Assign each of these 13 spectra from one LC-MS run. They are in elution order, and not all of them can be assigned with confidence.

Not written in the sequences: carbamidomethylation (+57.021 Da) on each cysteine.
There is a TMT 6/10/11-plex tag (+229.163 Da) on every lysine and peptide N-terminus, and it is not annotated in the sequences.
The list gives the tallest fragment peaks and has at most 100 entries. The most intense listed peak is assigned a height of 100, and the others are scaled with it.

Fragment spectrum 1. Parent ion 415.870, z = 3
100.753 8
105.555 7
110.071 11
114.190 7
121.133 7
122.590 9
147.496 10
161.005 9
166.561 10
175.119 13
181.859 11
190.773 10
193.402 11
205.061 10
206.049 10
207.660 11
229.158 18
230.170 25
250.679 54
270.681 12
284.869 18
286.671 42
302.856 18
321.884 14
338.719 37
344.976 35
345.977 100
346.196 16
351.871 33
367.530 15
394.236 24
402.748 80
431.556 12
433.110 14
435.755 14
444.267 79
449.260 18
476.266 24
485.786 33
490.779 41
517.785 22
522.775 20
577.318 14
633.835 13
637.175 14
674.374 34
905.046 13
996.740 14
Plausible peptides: no peptide assigned

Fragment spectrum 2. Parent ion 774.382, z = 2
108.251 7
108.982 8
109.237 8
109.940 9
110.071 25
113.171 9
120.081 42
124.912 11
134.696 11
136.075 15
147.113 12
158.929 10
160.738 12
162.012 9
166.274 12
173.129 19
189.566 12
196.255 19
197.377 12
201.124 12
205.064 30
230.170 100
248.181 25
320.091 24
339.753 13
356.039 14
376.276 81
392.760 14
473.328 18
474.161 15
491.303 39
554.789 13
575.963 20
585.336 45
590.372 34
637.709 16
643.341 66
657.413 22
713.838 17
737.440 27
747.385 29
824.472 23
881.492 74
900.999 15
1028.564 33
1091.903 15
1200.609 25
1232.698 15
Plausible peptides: unassigned

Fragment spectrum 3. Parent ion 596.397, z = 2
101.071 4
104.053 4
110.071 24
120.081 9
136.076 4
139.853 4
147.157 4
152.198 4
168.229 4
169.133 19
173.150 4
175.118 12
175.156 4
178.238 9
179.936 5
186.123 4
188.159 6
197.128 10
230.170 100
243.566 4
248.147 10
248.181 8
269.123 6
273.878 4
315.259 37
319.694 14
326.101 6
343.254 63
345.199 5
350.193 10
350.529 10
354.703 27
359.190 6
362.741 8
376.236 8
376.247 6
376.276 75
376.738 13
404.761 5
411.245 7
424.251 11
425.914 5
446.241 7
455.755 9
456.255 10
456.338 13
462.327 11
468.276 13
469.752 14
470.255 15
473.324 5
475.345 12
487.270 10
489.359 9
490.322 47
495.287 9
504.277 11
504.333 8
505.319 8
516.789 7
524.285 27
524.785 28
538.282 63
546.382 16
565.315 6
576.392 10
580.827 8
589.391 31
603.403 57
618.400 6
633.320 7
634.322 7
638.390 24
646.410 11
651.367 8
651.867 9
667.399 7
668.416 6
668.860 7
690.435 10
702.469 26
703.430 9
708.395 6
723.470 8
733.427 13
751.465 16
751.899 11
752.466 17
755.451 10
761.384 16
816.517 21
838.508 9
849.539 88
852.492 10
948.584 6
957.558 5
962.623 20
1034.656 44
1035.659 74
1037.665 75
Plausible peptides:
1) LFVGGIK: 40%
2) IFVGGIK: 40%
Leucine and isoleucine cannot be told apart here.
Fragment ions (top candidate):
| m/z | ion |
|---|---|
| 376.276 | y1 |
| 489.359 | y2 |
| 546.382 | y3 |
| 603.403 | y4 |
| 702.469 | y5 |
| 849.539 | y6 |
| 343.254 | b1 |
| 490.322 | b2 |
| 589.391 | b3 |
| 646.410 | b4 |
| 703.430 | b5 |
| 816.517 | b6 |
| 315.259 | a1 |
| 462.327 | a2 |
| 120.081 | imm. F |
| 230.170 | tag ion |

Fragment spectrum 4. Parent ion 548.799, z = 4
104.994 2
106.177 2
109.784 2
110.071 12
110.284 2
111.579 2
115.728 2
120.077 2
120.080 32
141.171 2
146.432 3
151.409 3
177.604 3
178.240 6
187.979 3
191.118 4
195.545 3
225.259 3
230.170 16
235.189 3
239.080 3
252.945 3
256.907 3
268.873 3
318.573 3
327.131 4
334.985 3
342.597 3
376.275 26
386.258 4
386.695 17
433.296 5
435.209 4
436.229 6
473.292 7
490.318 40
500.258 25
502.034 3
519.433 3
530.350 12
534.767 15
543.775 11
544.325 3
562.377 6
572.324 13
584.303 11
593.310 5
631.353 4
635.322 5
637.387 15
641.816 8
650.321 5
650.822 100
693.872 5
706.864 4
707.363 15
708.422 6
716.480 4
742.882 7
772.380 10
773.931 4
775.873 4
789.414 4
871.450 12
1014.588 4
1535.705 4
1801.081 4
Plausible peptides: unassigned

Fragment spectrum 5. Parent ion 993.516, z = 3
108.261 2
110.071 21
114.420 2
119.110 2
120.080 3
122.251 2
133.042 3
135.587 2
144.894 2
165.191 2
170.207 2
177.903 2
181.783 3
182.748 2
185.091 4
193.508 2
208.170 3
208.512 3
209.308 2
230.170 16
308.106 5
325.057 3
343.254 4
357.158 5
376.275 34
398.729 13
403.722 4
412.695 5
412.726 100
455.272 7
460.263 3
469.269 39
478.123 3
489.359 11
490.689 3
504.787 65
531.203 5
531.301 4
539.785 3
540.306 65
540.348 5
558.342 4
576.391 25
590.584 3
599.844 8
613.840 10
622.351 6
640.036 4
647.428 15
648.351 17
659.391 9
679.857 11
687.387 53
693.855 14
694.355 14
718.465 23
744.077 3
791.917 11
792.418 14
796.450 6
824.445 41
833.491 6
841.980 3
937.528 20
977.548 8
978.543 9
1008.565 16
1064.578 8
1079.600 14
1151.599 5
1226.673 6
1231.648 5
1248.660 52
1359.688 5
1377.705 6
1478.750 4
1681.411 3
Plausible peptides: not identified
Part of the spectrum fits: LASGEHIAAFCLTEPSSGSDAASIK (3+, m/z 993.18): y1 376.275, y2 489.359, b4 558.342, y3 576.391, y4 647.428, b5 687.387, y5 718.465, b6 824.445, y6 833.491, b7 937.528, y8 977.548, b8 1008.565, y9 1064.578, b9 1079.600, b10 1226.673, y11 1248.660, y12 1377.705, y13 1478.750

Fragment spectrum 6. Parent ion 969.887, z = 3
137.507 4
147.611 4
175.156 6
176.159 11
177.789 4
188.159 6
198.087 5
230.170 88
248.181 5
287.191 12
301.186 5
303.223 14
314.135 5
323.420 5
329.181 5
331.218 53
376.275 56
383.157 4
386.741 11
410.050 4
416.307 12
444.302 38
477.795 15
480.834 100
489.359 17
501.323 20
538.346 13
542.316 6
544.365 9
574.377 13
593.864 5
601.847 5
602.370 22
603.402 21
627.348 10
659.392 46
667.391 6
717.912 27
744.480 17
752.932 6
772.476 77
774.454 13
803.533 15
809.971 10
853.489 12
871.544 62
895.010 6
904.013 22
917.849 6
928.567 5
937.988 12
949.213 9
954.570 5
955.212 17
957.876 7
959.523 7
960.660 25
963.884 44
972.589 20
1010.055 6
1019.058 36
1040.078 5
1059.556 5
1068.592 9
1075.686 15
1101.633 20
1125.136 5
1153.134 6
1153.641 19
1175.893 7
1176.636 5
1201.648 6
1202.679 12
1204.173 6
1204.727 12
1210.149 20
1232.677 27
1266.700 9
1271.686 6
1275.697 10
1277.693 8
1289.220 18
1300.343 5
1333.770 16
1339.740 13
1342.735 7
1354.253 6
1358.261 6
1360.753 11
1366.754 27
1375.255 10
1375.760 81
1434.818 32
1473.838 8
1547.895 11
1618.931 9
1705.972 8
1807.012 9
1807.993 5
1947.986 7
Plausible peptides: no confident match

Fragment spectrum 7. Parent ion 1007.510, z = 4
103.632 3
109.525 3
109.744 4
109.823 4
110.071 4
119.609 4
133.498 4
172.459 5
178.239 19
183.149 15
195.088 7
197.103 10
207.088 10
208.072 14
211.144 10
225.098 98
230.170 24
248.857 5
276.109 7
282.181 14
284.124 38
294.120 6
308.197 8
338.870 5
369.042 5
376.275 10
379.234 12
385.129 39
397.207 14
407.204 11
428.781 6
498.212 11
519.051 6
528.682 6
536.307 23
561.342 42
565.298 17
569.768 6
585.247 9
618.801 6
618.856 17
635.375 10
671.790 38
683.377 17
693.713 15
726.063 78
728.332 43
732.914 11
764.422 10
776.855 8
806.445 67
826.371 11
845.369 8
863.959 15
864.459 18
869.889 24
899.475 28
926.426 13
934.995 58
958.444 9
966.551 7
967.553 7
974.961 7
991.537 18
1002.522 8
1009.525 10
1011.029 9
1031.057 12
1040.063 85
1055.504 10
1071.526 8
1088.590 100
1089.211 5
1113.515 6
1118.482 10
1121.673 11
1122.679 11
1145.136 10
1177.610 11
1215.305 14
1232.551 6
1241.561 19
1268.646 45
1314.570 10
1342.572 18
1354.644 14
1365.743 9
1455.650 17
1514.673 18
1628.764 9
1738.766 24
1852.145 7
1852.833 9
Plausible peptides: no confident match

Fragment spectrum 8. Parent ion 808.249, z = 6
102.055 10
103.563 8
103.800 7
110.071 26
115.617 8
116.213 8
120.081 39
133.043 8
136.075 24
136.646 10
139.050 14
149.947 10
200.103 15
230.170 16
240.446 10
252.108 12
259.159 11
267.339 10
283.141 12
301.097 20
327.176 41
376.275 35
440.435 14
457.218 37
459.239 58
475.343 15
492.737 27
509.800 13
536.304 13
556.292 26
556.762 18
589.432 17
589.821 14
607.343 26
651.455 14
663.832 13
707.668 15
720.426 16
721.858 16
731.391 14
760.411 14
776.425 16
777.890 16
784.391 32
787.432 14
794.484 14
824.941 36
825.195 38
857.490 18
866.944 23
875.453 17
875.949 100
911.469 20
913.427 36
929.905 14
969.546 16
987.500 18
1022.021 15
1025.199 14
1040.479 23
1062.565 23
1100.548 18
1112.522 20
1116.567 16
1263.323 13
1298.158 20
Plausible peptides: none found

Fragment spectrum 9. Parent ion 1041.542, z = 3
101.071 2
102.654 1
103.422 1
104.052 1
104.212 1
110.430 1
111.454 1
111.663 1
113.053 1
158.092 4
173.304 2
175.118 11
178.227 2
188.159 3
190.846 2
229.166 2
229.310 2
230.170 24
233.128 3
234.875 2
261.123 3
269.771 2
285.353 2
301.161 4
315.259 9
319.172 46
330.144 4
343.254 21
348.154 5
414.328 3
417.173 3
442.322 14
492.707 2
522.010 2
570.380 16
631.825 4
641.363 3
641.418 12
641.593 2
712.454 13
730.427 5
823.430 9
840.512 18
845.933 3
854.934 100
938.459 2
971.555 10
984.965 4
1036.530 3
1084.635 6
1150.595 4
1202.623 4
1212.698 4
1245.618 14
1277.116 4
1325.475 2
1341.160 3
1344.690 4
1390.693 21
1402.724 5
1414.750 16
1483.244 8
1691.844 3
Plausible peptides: no confident match

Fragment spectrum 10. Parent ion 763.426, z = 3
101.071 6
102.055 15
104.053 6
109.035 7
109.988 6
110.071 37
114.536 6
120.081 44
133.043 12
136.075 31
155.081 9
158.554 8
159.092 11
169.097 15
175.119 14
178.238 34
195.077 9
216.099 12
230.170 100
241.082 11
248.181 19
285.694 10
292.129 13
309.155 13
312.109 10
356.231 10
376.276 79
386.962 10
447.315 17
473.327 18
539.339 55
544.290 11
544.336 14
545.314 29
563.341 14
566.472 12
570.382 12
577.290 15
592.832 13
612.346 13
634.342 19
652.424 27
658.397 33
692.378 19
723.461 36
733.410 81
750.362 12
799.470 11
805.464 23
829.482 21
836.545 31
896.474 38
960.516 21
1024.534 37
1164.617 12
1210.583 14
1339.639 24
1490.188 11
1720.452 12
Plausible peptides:
1) TMATVYQEEGILALYK: 99%
Molecular formula: C99[13C]8H172N20[15N]2O30S
Residues whose order the peaks leave open: T1-T4, E8-G10
Fragment ions:
| m/z | ion |
|---|---|
| 376.276 | y1 |
| 539.339 | y2 |
| 652.424 | y3 |
| 723.461 | y4 |
| 836.545 | y5 |
| 634.342 | b4 |
| 733.410 | b5 |
| 896.474 | b6 |
| 1024.534 | b7 |
| 1339.639 | b10 |
| 101.071 | imm. Q |
| 102.055 | imm. E |
| 104.053 | imm. M |
| 136.075 | imm. Y |
| 230.170 | tag ion |

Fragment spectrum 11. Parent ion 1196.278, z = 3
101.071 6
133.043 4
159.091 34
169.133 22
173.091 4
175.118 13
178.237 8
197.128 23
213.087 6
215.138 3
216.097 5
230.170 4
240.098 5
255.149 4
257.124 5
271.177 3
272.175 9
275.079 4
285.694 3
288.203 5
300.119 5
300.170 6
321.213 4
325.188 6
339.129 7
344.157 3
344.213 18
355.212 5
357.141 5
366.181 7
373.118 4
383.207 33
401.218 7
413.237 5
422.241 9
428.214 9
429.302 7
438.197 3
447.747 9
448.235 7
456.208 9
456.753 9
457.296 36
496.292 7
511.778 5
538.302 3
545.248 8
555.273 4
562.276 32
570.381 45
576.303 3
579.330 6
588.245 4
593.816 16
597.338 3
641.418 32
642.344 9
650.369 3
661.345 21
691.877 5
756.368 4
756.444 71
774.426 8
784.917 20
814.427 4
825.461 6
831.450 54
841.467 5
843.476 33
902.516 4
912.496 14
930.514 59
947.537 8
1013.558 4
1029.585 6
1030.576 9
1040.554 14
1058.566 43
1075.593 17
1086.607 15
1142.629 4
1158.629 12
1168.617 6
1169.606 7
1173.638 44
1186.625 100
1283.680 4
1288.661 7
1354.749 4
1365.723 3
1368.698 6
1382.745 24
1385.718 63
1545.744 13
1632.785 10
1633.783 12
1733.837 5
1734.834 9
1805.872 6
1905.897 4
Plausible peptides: not identified

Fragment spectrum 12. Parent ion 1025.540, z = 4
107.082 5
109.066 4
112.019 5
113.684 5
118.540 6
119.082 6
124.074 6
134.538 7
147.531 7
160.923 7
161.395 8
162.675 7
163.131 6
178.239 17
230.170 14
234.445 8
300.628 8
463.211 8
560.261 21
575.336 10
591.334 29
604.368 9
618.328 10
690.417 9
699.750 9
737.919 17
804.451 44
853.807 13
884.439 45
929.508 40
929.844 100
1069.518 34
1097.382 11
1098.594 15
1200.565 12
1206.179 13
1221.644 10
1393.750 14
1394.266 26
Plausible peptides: no peptide assigned

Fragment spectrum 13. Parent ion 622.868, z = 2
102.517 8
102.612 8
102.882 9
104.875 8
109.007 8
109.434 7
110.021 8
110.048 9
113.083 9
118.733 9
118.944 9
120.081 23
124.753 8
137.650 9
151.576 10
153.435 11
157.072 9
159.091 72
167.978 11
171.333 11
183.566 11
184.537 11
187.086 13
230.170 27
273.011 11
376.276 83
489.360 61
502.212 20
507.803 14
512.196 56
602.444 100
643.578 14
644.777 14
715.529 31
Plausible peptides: no peptide assigned

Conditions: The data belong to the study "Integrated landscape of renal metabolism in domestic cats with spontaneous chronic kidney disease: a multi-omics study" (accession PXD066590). Organism of origin: Felis catus. Sample conditions: material: kidney medulla. Cleavage enzyme: trypsin. Spectra from Orbitrap Fusion Lumos.